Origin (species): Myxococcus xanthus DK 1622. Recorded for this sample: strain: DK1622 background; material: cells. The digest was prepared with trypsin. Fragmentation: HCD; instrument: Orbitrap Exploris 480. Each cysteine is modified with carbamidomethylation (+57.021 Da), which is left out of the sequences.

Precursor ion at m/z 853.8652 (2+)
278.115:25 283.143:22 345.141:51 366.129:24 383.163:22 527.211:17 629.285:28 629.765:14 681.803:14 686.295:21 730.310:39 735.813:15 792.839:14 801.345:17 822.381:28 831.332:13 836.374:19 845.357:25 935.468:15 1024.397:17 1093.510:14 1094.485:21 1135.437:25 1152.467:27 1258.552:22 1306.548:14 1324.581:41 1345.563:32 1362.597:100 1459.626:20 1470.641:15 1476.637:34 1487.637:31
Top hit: TENPIQDHGTSGSYNS (99%)
Modified residues: none; Formula: C69H103N21O30; Theoretical neutral mass: 1705.7180 Da; Explained intensity: 72%; Bond coverage: 9 of 15; Protein's organism: Myxococcus xanthus; Measured neutral mass: 1705.716 Da; Termini: one end was not made by the enzyme
Ion assignments:
278.115 25 internal YN
283.143 22 n/a
345.141 51 b3
366.129 24 y3-NH3
383.163 22 y3
527.211 17 y5
629.285 28 n/a
629.765 14 n/a
681.803 14 y13^2
686.295 21 n/a
730.310 39 y14-NH3^2
735.813 15 b14-NH3^2
792.839 14 b15-NH3^2
801.345 17 b15^2
822.381 28 n/a
831.332 13 n/a
836.374 19 n/a
845.357 25 precursor-NH3^2
935.468 15 n/a
1024.397 17 y10
1093.510 14 b10
1094.485 21 n/a
1135.437 25 y11-NH3
1152.467 27 y11
1258.552 22 n/a
1306.548 14 n/a
1324.581 41 b13
1345.563 32 y13-NH3
1362.597 100 y13
1459.626 20 y14-NH3
1470.641 15 n/a
1476.637 34 y14
1487.637 31 b14